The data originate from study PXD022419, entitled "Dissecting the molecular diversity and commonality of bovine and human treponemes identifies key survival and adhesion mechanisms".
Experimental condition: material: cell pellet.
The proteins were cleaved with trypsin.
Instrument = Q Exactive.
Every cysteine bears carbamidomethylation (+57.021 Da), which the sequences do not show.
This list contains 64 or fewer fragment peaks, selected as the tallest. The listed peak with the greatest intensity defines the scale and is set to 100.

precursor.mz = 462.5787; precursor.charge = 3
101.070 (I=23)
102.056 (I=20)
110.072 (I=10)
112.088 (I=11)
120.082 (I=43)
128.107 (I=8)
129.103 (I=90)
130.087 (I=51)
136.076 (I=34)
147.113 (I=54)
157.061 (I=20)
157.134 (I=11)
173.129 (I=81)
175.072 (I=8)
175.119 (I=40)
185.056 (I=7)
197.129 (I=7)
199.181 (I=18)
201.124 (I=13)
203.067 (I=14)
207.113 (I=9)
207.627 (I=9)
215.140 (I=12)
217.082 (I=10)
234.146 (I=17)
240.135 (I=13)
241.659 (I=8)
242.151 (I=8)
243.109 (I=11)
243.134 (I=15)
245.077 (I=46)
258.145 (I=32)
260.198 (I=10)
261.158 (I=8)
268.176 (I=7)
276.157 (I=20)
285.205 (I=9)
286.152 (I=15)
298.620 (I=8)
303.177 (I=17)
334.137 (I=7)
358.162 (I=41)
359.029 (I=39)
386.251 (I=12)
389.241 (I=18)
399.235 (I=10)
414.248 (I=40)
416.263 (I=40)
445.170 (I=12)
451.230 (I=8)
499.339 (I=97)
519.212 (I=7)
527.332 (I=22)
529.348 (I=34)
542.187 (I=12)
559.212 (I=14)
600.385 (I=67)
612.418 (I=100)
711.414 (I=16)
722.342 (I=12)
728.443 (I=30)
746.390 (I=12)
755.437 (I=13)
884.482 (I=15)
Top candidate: SDNQNVQALLQR
Conf.: 99%
Mods: none
Elemental formula: C56H96N20O21
Calculated monoisotopic mass: 1384.7059 Da
Precursor error: +6.0 ppm
Matched intensity: 24%
Bond coverage: 9 of 11
Neutral mass: 1384.714 Da
Order not fixed by the main ion series: S1-D2, N3-Q4
What each peak is:
101.070 → imm Q
112.088 → imm R-NH3
175.072 → a2+
175.119 → y1+
185.056 → b2-H2O+
203.067 → b2+
286.152 → y2-NH3+
303.177 → y2+
399.235 → y3-NH3+
416.263 → y3+
445.170 → b4+
529.348 → y4+
542.187 → b5-NH3+
559.212 → b5+
600.385 → y5+
711.414 → y6-NH3+
728.443 → y6+
Likely co-fragmented peptide: RKEILDELIEK, charge 3, m/z 462.61; its peaks: y1+ 147.113, y2+ 276.157, b2+ 285.205, y3+ 389.241, b3+ 414.248, b4+ 527.332, y6+ 746.390, b7+ 884.482